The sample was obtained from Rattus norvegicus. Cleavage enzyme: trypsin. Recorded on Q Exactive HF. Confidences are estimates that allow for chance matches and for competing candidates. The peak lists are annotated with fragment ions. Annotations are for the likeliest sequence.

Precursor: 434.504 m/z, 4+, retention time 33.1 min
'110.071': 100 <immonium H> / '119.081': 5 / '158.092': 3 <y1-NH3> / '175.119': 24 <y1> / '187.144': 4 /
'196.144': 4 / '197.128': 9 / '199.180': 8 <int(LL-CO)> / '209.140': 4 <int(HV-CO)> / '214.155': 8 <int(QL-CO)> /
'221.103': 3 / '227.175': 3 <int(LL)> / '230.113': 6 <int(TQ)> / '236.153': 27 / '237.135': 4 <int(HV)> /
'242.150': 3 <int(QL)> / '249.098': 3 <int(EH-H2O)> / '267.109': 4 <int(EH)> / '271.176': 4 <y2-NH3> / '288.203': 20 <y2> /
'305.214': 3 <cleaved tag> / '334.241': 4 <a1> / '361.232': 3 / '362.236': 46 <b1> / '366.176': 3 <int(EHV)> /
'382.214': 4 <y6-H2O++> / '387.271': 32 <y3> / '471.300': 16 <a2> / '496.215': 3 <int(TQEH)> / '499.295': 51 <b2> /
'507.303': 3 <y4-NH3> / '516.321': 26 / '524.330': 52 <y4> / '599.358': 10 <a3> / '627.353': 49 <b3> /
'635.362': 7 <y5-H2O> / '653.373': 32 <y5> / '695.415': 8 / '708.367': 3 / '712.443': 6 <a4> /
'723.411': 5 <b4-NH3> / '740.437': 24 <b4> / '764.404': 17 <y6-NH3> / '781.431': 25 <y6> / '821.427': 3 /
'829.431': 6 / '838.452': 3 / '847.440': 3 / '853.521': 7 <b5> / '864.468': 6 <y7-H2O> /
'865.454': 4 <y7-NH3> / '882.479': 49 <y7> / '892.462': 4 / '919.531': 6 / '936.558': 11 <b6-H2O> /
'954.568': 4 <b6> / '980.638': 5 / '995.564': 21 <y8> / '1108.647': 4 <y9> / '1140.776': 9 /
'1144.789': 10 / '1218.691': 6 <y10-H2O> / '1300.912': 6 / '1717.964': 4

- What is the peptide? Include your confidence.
  [+304.2071]-GHQLLTQEHVLR - high

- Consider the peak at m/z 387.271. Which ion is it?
  The ion y3 accounts for m/z 387.271: the last 3 residues (VLR), charge 1+.